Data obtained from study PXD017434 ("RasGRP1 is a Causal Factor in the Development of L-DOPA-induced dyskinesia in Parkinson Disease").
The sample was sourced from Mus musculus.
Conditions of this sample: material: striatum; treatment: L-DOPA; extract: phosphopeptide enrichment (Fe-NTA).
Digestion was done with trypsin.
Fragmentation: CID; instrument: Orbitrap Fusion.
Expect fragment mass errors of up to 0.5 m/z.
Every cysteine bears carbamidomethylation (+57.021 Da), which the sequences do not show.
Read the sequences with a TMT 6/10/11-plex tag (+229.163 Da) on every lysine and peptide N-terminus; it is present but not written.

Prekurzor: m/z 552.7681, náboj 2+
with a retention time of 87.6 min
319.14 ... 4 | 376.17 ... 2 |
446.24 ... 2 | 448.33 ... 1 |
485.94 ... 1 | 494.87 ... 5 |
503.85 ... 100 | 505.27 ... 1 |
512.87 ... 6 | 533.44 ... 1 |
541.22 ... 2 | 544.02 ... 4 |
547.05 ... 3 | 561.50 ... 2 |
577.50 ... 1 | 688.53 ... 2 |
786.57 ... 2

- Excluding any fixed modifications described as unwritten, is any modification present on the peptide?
  Yep: phosphorylation on S2.

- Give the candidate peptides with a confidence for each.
  FS[Phospho]LEGSR
Probability: 0.98

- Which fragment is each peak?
  319.14 is y(3), 446.24 is b(2)-H3PO4, 503.85 is prec-H3PO4 2+, 544.02 is prec-H2O 2+, 561.50 is y(5), 688.53 is b(4)-H3PO4, 786.57 is b(4)

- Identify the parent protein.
  Sodium channel protein type 2 subunit alpha (Scn2a, B1AWN6), residues 539 to 545.

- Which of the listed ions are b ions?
  b4.